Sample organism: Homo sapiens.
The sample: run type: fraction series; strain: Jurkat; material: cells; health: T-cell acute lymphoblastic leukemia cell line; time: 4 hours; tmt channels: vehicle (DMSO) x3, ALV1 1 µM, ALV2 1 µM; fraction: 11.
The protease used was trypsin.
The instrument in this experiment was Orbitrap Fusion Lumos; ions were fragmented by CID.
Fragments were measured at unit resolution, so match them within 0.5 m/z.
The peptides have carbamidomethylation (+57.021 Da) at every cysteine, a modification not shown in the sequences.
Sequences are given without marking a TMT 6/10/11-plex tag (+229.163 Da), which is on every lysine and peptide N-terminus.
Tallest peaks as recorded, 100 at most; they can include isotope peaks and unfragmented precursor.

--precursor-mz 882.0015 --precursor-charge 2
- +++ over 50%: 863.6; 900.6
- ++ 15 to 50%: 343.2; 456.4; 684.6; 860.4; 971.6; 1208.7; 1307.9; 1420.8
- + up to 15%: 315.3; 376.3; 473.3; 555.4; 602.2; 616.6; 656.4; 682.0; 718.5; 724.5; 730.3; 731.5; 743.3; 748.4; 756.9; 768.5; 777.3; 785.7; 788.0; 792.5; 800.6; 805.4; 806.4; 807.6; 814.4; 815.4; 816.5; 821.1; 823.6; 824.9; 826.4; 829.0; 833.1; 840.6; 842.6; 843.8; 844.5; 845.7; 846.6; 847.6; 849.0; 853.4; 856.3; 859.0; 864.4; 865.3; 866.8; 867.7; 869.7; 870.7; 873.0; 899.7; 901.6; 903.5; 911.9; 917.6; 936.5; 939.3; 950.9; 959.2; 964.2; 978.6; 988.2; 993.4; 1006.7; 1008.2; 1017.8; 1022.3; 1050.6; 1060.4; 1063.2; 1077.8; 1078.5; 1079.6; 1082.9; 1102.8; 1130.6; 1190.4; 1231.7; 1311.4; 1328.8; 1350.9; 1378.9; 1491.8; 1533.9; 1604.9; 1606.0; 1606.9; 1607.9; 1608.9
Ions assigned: 792.5 (y6+) | 863.6 (y7+) | 978.6 (y8+) | 1079.6 (y9+) | 1208.7 (y10+) | 1307.9 (y11+) | 1420.8 (y12+) | 343.2 (b1+) | 456.4 (b2+) | 555.4 (b3+) | 684.6 (b4+) | 785.7 (b5+) | 900.6 (b6+) | 971.6 (b7+) | 1231.7 (b9+) | 1378.9 (b10+) | 1491.8 (b11+) | 846.6 (y7-NH3+) | 1050.6 (b8-H2O+) | 315.3 (a1+) | 873.0 (p-H2O++) | 847.6 (y7-NH3+ M+1) | 864.4 (y7+ M+1) | 901.6 (b6+ M+1)
Peptide call: IIVETDAPYFLPR
Reliability: 99%
Modifications: only the fixed ones | Chemical formula: C81[13C]4H132N17[15N]O22 | Precursor error: +0.9 ppm | Cleavages seen: 10 of 12 | From protein: 3'-5' RNA nuclease TATDN2 (TATDN2, Q93075) | Location: 702-714 | Species: Homo sapiens | Observed mass: 1761.988 Da